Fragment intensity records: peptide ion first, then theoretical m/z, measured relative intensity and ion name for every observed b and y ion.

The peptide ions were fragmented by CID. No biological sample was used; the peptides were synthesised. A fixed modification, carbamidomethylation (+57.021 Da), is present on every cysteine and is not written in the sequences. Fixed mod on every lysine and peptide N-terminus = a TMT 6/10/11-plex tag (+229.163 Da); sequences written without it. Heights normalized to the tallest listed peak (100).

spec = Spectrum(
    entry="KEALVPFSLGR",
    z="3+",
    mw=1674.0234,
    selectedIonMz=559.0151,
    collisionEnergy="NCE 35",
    peaks=[(175.119,2,"y1"),(294.218,3,"b1++"),(338.692,7,"y6++"),(345.224,13,"y3"),(358.739,27,"b2++"),(394.258,29,"b3++"),(432.257,5,"y4"),(450.800,73,"b4++"),(500.334,100,"b5++"),(544.809,2,"y10++"),(548.860,4,"b6++"),(579.325,4,"y5"),(622.394,9,"b7++"),(665.910,16,"b8++"),(676.378,62,"y6"),(722.452,2,"b9++"),(750.963,11,"b10++"),(775.446,12,"y7"),(888.530,6,"y8"),(900.592,4,"b4"),(959.567,6,"y9"),(999.660,9,"b5"),(1088.610,3,"y10")]
)

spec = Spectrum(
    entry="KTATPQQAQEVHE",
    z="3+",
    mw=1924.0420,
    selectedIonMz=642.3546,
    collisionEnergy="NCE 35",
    peaks=[(285.119,14,"y2"),(344.742,2,"b2++"),(356.667,1,"y6++"),(380.260,5,"b3++"),(384.188,5,"y3"),(430.784,11,"b4++"),(513.230,2,"y4"),(533.252,3,"y9++"),(543.340,11,"b6++"),(583.775,11,"y10++"),(587.428,8,"b1"),(607.369,27,"b7++"),(706.917,23,"b9++"),(712.326,2,"y6"),(759.513,2,"b3"),(771.438,100,"b10++"),(820.972,73,"b11++"),(840.385,1,"y7"),(860.561,9,"b4"),(1065.496,4,"y9"),(1085.672,1,"b6"),(1284.768,1,"b8")]
)

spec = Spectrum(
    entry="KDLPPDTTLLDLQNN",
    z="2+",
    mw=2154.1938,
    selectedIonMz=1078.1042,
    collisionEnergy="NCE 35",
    peaks=[(375.162,2,"y3"),(488.246,2,"y4"),(587.428,8,"b1"),(603.273,2,"y5"),(613.363,3,"b7++"),(663.887,9,"b8++"),(702.455,88,"b2"),(716.357,2,"y6"),(720.429,29,"b9++"),(776.971,19,"b10++"),(815.539,62,"b3"),(829.441,2,"y7"),(834.485,100,"b11++"),(891.027,40,"b12++"),(912.592,6,"b4"),(930.489,2,"y8"),(955.056,58,"b13++"),(1012.077,24,"b14++"),(1031.537,7,"y9"),(1124.672,62,"b6"),(1225.719,5,"b7"),(1243.616,3,"y11"),(1326.767,6,"b8"),(1340.669,29,"y12"),(1439.851,13,"b9"),(1453.753,13,"y13"),(1552.935,16,"b10"),(1667.962,12,"b11"),(1781.046,8,"b12"),(1909.105,1,"b13")]
)

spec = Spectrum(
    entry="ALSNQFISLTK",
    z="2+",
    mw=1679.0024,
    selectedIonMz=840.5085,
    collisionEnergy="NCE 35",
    peaks=[(301.207,25,"b1"),(376.276,45,"y1"),(414.291,28,"b2"),(477.323,47,"y2"),(501.323,22,"b3"),(533.329,1,"y7++"),(590.407,29,"y3"),(615.366,17,"b4"),(633.866,2,"y9++"),(677.440,100,"y4"),(743.425,51,"b5"),(790.524,94,"y5"),(890.493,59,"b6"),(937.592,44,"y6"),(1003.577,69,"b7"),(1065.651,18,"y7"),(1090.609,26,"b8"),(1179.693,27,"y8"),(1203.693,17,"b9"),(1266.725,51,"y9"),(1304.741,34,"b10"),(1379.810,32,"y10")]
)

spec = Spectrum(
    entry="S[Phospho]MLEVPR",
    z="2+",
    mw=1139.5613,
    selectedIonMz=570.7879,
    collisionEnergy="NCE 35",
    peaks=[(175.119,12,"y1"),(272.172,43,"y2"),(371.240,100,"y3"),(372.707,16,"y6++"),(397.169,16,"b1"),(500.283,24,"y4"),(528.209,4,"b2"),(613.367,15,"y5"),(641.293,20,"b3"),(744.407,31,"y6"),(770.336,74,"b4"),(869.404,58,"b5"),(966.457,2,"b6")]
)